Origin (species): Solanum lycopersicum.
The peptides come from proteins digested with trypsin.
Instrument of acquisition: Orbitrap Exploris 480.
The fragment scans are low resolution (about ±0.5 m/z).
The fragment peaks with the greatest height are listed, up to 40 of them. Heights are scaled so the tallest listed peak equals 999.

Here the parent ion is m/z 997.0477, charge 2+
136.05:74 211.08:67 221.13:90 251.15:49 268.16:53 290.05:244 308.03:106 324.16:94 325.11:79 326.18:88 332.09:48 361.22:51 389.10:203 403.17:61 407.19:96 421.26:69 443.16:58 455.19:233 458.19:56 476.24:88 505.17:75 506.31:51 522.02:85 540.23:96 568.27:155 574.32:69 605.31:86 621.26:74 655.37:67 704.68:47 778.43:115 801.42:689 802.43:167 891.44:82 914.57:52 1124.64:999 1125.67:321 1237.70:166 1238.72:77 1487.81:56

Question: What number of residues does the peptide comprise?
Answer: Peptide length = 18 residues.

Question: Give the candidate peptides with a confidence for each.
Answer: GYSVVSYIPLIPVEEISK - 0.99

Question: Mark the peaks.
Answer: 136.05: Y immonium | 221.13: b2 | 290.05: b3-18 | 308.03: b3 | 389.10: b4-18 | 407.19: b4 | 458.19: y4-18 | 476.24: y4 | 605.31: y5 | 801.42: y7 | 802.43: y7+i | 914.57: y8 | 1124.64: y10 | 1125.67: y10+i | 1237.70: y11 | 1238.72: y11+i | 1487.81: y13